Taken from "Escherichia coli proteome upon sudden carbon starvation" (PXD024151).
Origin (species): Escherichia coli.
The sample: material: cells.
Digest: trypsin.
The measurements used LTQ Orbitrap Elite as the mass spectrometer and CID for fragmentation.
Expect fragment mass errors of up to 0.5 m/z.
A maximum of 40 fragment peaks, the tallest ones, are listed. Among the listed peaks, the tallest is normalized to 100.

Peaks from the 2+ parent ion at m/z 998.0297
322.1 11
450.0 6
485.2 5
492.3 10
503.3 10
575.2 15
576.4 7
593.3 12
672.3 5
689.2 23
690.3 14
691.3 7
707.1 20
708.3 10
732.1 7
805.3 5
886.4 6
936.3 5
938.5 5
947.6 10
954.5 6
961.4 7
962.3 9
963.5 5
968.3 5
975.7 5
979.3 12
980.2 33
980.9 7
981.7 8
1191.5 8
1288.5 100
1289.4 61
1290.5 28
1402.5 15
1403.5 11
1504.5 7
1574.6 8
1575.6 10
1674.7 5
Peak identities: 503.3 is y(4); 732.1 is y(7); 947.6 is y(10); 1191.5 is y(12); 1288.5 is y(13); 1402.5 is y(14); 1574.6 is y(16); 962.3 is y(19)²⁺; 322.1 is b(3); 492.3 is b(5); 593.3 is b(6); 707.1 is b(7); 485.2 is y(4)-H2O; 575.2 is b(6)-H2O; 689.2 is b(7)-H2O; 576.4 is b(6)-H2O iso1; 708.3 is b(7) iso1; 1289.4 is y(13) iso1; 1403.5 is y(14) iso1
Matches:
#1 AHIVATNPPFGSAAGTNITR: confident
Mods: none
Calculated monoisotopic mass: 1994.0334 Da
Mass error: +5.7 ppm
Explained intensity: 65%
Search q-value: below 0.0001
Neutral mass: 1994.045 Da